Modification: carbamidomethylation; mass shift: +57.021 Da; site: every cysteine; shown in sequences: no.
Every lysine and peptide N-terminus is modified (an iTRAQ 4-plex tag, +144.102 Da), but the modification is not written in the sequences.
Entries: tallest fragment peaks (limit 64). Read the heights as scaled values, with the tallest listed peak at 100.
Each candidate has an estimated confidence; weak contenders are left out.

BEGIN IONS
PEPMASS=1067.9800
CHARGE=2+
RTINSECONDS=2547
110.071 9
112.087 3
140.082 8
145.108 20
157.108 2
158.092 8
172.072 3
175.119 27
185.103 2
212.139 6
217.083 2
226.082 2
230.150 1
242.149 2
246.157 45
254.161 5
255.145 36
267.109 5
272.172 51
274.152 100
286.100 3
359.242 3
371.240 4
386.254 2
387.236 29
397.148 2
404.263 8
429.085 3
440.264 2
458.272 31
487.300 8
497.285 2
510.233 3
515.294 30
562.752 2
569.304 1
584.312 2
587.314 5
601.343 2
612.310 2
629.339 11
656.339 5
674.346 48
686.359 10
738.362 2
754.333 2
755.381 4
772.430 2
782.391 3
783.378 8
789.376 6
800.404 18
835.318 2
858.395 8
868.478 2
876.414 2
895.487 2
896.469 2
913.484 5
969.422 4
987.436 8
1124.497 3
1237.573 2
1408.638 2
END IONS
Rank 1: EIQNGNLHES(ph)DSESVPR (prob. 98%)
Modified residues: phosphorylation on S10 | Elemental formula: C81[13C]3H136N26[15N]O36P | Mass error: +0.2 ppm | Share of listed intensity explained: 90% | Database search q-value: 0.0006 | Protein's organism: Homo sapiens | Measured neutral mass: 2133.945 Da
Peaks accounted for: 274.152 -> b1, 272.172 -> y2, 674.346 -> y6, 246.157 -> a1, 255.145 -> y2-NH3, 458.272 -> y4, 515.294 -> b3, 387.236 -> b2, 175.119 -> y1, 145.108 -> intact tag, 800.404 -> b6, 629.339 -> b4, 686.359 -> b5, 110.071 -> imm. H, 783.378 -> b6-NH3, 858.395 -> y8-H3PO4, 987.436 -> y9-H3PO4, 158.092 -> y1-NH3, 487.300 -> a3, 789.376 -> y7, 587.314 -> y5, 254.161 -> y2-H2O, 267.109 -> internal HE, 913.484 -> b7, 656.339 -> y6-H2O, 371.240 -> y3, 359.242 -> a2, 782.391 -> b6-H2O, 1124.497 -> y10-H3PO4, 112.087 -> imm. R-NH3, 172.072 -> internal NG, 497.285 -> b3-H2O, 1237.573 -> y11-H3PO4, 612.310 -> b4-NH3, 601.343 -> a4, 242.149 -> internal IQ, 562.752 -> y10-H3PO4++, 217.083 -> internal SE, 1408.638 -> y13-H3PO4, 157.108 -> y1-H2O, 440.264 -> y4-H2O, 569.304 -> y5-H2O

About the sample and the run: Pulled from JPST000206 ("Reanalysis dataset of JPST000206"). Sampled organism(s): Homo sapiens. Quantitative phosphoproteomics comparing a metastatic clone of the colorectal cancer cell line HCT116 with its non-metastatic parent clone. Experimental condition: strain: HCT116; material: cells; extract: IMAC phosphopeptide enrichment; itraq mix: metastatic clone (116, 117) and non-metastatic parent clone (114, 115). Enzymatic digestion was performed using trypsin. Spectrometer: LTQ Orbitrap Velos.